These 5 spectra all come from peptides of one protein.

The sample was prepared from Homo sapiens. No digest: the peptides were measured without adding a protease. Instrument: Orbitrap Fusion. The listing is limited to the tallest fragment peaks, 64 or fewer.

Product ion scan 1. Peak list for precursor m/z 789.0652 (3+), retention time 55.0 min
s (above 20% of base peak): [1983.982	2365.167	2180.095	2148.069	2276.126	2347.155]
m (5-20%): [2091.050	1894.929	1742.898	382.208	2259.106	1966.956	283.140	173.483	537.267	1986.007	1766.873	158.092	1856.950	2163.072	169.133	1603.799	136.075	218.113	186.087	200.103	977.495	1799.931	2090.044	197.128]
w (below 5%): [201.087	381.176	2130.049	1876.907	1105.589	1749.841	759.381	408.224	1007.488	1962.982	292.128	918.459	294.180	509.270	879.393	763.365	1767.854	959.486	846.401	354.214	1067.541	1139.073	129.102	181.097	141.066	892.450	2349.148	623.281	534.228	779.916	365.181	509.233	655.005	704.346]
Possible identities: {"NAPVPPVNEPETLKQQNQYQA": "99%"}
Interpreted peaks: Y immonium = 136.075, a2 = 158.092, PV-CO internal = 169.133, b2 = 186.087, PV internal = 197.128, y2-H2O = 200.103, y2-NH3 = 201.087, y2 = 218.113, b3 = 283.140, QY internal = 292.128, PVP internal = 294.180, a4 = 354.214, b4-NH3 = 365.181, y3 = 381.176, b4 = 382.208, PPVN internal = 408.224, y4 = 509.233, QNQY internal = 534.228, PPVNE internal = 537.267, y5 = 623.281, y7 = 879.393, b9 = 918.459, y8 = 1007.488, b16 = 1742.898, b17 = 1856.950, y17-NH3 = 1966.956, y17 = 1983.982, b19-H2O = 2130.049, b19 = 2148.069, y19-NH3 = 2163.072, y19 = 2180.095, b20-NH3 = 2259.106, b20 = 2276.126, p = 2365.167

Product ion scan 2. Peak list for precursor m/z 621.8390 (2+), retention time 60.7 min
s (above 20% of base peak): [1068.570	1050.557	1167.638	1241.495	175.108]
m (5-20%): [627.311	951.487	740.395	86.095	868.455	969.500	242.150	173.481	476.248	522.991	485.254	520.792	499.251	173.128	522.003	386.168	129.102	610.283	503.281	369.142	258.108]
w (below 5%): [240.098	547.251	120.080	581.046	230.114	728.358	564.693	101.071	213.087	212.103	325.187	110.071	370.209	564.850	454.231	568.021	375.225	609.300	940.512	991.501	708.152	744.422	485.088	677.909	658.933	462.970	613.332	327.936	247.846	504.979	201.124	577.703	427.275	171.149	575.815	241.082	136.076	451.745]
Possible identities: {"LQQEQLQTVVG": "99%"}
Interpreted peaks: L/I immonium = 86.095, Q immonium = 101.071, TV-CO internal = 173.128, y2 = 175.108, TV internal = 201.124, QT-H2O internal = 212.103, QT internal = 230.114, QE-H2O internal = 240.098, b2 = 242.150, QE internal = 258.108, b3 = 370.209, y4 = 375.225, QQE internal = 386.168, b4 = 499.251, y5 = 503.281, b5-H2O = 609.300, b5-NH3 = 610.283, b5 = 627.311, b6 = 740.395, y7 = 744.422, b7 = 868.455, b8-H2O = 951.487, b8 = 969.500, b9-H2O = 1050.557, b9 = 1068.570, b10 = 1167.638

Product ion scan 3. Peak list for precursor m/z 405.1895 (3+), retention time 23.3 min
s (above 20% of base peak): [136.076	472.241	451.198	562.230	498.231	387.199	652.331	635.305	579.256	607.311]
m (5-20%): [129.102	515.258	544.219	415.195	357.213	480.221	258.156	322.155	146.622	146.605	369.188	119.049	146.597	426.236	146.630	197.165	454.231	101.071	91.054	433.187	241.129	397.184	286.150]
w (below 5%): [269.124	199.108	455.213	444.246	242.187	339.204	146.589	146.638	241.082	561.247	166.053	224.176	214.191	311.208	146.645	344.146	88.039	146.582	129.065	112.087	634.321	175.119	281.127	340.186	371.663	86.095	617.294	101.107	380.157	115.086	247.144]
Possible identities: {"KLDDYQERM(+15.99)": "99%"}
Interpreted peaks: L/I immonium = 86.095, D immonium = 88.039, Q immonium = 101.071, a1 = 101.107, R-NH3 immonium = 112.087, Y immonium = 136.076, y1 = 166.053, a2 = 214.191, b2-H2O = 224.176, b2 = 242.187, y2-CH4SO = 258.156, y4-H2O++ = 281.127, ER internal = 286.150, y2 = 322.155, b3-H2O = 339.204, b3-NH3 = 340.186, LDD internal = 344.146, b3 = 357.213, y5++ = 371.663, y3-CH4SO = 387.199, y3-H2O = 433.187, a4 = 444.246, y3 = 451.198, b4-H2O = 454.231, b4-NH3 = 455.213, b4 = 472.241, y4-CH4SO = 515.258, y4-H2O = 561.247, y4-NH3 = 562.230, y4 = 579.256, a5 = 607.311, b5-H2O = 617.294, b5 = 635.305

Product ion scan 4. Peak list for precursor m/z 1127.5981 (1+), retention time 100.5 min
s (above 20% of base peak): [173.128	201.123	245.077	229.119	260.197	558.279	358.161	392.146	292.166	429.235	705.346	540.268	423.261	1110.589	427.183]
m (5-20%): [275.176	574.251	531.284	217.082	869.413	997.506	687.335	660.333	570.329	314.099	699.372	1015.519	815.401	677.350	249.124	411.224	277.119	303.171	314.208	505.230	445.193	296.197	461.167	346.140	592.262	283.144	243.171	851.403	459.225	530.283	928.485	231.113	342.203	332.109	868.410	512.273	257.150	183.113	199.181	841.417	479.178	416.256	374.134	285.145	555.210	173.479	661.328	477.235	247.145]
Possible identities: {"SLLDEFYKL": "99%"}
Interpreted peaks: a2 = 173.128, b2 = 201.123, DE-CO internal = 217.082, LD internal = 229.119, DE internal = 245.077, EF-CO internal = 249.124, y2 = 260.197, EF internal = 277.119, YK internal = 292.166, b3 = 314.208, LLD internal = 342.203, LDE internal = 358.161, DEF-H2O internal = 374.134, DEF internal = 392.146, b4-H2O = 411.224, y3 = 423.261, b4 = 429.235, LDEF internal = 505.230, a5 = 530.283, b5-H2O = 540.268, DEFY internal = 555.210, b5 = 558.279, y4 = 570.329, a6 = 677.350, b6-H2O = 687.335, y5 = 699.372, b6 = 705.346, b7 = 868.410

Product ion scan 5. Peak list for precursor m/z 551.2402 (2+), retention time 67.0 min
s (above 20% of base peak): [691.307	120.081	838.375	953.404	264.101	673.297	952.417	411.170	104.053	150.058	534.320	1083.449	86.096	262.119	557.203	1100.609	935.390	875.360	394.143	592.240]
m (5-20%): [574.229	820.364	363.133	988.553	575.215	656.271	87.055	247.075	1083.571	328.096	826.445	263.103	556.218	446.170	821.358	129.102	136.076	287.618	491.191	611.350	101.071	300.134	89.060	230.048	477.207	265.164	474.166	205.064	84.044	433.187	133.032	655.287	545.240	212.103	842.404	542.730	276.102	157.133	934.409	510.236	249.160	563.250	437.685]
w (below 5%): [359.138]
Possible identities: {"QSM(+15.99)QTVFNM": "99%"}
Interpreted peaks: Q-NH3 immonium = 84.044, N immonium = 87.055, a1 = 101.071, M immonium = 104.053, F immonium = 120.081, y1 = 150.058, y2-NH3 = 247.075, FN internal = 262.119, y2 = 264.101, M(+15.99)Q internal = 276.102, b3 = 363.133, y3-NH3 = 394.143, y3 = 411.170, b4-NH3 = 474.166, b4 = 491.191, y4 = 510.236, p-NH3++ = 542.730, b5-H2O = 574.229, b5-NH3 = 575.215, b5 = 592.240, b6-H2O = 673.297, b6 = 691.307, b7-H2O = 820.364, b7 = 838.375, b8-H2O = 934.409, b8-NH3 = 935.390, b8 = 952.417

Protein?
Caprin-1 (CAPRIN1, Q14444).

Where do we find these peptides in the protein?
KLDDYQERM (74-82), SLLDEFYKL (184-192), QSMQTVFNM (514-522), NAPVPPVNEPETLKQQNQYQA (523-543), LQQEQLQTVVG (561-571).

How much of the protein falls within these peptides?
Residues covered: 59; residues in the protein: 709; coverage: 8%.